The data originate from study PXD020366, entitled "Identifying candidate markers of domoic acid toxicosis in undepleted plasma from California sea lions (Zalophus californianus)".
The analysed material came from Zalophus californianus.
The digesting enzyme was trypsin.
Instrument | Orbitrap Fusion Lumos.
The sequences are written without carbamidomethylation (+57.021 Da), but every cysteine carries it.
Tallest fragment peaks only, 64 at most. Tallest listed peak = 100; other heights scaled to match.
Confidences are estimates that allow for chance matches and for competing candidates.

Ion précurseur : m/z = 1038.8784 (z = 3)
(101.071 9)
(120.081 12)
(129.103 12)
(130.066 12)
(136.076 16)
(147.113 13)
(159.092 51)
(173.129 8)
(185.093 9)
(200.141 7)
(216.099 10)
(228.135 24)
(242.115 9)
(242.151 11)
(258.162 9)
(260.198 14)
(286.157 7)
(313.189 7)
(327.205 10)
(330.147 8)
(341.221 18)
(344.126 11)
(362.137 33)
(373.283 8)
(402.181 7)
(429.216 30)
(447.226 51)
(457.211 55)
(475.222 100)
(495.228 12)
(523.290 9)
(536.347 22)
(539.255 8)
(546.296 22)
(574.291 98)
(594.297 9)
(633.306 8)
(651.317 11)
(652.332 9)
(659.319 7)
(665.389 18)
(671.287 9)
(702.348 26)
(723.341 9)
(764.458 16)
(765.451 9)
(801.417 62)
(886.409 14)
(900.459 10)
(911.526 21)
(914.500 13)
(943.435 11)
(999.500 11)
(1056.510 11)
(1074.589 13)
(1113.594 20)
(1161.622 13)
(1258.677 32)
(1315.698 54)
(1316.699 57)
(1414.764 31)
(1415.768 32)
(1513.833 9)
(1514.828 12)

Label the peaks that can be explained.
y1 +K 147.11
y2 +I 260.20
y3 +L 373.28
y4 +Y 536.35
y5 +E 665.39
y6 +V 764.46
y7 +F 911.53
y8 +Y 1074.59
y9 +S 1161.62
y10 +P 1258.68
y11 +G 1315.70
y12 +V 1414.76
y13 +V 1513.83
b3 +[Gln->pyro-Glu]-QYS 362.14
b4 +L 475.22
b5 +V 574.29
b6 +Q 702.35
b7 +V 801.42
b8 +I 914.50
b10 +QA 1113.59
y1-H2O 129.10
b3-H2O 344.13
b4-H2O 457.21
a4 447.23
a5 546.30
int(PS) 185.09
int(VQ-CO) 200.14
int(SQ) 216.10
int(VQ) 228.14
int(GPS) 242.12
int(IQ) 242.15
int(WV-CO) 258.16
int(WV) 286.16
int(IQA) 313.19
int(VQV) 327.21
int(LVQ) 341.22
int(SQW) 402.18
int(PSYF) 495.23
int(YFVE) 539.26
int(PSYFV) 594.30
int(PSYFVE) 723.34
imm Q 101.07
imm F 120.08
imm Y 136.08
imm W 159.09
y11 isotope 1316.70
y12 isotope 1415.77
y13 isotope 1514.83

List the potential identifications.
[Gln->pyro-Glu]-QYSLVQVIQASSQWVVGPSYFVEYLIK - high

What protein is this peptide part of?
Fetuin-B (FETUB, A0A6J2CI66), residues 183 to 209.

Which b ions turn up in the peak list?
b3, b4, b5, b6, b7, b8 and b10.

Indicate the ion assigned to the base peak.
Ion b4 is the peak at m/z 475.222: the first 4 residues (QYSL), charge 1+.

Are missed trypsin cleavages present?
No.